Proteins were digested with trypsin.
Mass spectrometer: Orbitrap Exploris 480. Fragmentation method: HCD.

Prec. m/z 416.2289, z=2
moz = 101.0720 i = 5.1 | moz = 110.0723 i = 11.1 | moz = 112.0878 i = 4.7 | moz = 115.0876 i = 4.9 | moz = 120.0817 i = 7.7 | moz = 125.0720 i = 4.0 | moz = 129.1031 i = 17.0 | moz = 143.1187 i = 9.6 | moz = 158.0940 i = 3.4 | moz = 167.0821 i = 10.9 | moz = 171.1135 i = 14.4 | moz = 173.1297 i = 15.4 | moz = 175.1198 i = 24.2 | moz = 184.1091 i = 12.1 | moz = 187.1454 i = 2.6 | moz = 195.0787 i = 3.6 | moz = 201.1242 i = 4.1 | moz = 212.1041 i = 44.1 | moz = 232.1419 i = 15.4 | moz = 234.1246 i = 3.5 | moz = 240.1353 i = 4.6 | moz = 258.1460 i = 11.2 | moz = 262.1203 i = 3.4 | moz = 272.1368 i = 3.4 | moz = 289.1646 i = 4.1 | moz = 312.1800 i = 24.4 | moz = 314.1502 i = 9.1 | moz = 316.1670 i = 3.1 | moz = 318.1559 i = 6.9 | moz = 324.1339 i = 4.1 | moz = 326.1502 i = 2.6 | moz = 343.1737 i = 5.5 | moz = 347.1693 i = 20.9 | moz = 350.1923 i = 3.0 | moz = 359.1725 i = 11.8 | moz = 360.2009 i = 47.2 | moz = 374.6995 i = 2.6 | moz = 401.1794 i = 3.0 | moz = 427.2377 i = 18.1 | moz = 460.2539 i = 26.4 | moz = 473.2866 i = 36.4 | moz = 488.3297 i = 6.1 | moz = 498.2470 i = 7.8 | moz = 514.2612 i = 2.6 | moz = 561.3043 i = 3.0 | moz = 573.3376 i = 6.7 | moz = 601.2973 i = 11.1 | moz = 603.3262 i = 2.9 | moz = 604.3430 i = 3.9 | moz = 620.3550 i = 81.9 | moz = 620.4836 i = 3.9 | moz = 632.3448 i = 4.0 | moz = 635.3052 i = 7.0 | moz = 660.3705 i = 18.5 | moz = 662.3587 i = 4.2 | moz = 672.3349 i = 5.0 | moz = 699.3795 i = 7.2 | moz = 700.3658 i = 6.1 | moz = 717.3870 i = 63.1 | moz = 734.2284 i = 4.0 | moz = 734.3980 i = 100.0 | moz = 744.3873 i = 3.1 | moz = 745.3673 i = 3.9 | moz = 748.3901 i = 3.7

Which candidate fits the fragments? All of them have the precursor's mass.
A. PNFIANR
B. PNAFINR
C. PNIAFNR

Result: A, PNFIANR.

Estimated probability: 99%
Fragment annotation: 175.1198 y1; 289.1646 y2; 360.2009 y3; 473.2866 y4; 620.3550 y5; 734.3980 y6; 212.1041 b2; 359.1725 b3; 158.0940 y1-NH3; 272.1368 y2-NH3; 343.1737 y3-NH3; 603.3262 y5-NH3; 195.0787 b2-NH3; 184.1091 a2; 234.1246 internal-NF-CO; 262.1203 internal-NF; 112.0878 imm. R-NH3; 120.0817 imm. F